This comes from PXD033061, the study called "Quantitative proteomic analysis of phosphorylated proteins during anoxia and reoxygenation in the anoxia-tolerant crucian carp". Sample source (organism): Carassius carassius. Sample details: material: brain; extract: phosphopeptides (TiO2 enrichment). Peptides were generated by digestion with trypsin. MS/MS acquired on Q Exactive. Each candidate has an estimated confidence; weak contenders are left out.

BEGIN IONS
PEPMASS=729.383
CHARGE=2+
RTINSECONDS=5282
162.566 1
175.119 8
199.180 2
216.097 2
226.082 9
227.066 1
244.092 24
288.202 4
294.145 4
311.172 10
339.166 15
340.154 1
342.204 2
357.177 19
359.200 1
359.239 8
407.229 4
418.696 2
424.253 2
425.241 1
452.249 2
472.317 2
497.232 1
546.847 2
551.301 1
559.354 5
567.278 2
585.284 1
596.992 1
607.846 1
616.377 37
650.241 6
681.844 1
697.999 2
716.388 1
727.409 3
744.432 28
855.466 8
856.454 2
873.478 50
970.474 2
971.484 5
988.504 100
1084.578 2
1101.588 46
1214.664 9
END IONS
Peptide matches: {"ENLLN(deam)EQGSIALR": "confident"}
Chemical formula: C61H104N18O23; Calculated monoisotopic mass: 1456.7522 Da; Intensity explained: 90%; Bonds covered: 11 of 12; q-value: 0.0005; Measured neutral mass: 1456.751 Da
Ions assigned: y1 = 175.119, y2 = 288.202, y3 = 359.239, y4 = 472.317, y5 = 559.354, y6 = 616.377, y7 = 744.432, y8 = 873.478, y9 = 988.504, y10 = 1101.588, y10^2 = 551.301, y11 = 1214.664, y11^2 = 607.846, b2 = 244.092, b3 = 357.177, b5 = 585.284, y7-NH3 = 727.409, y8-H2O = 855.466, y8-NH3 = 856.454, y9-NH3 = 971.484, b2-H2O = 226.082, b2-NH3 = 227.066, b3-H2O = 339.166, b3-NH3 = 340.154, b4-H2O = 452.249, b5-H2O = 567.278, a2 = 216.097, LLN(deam) internal = 342.204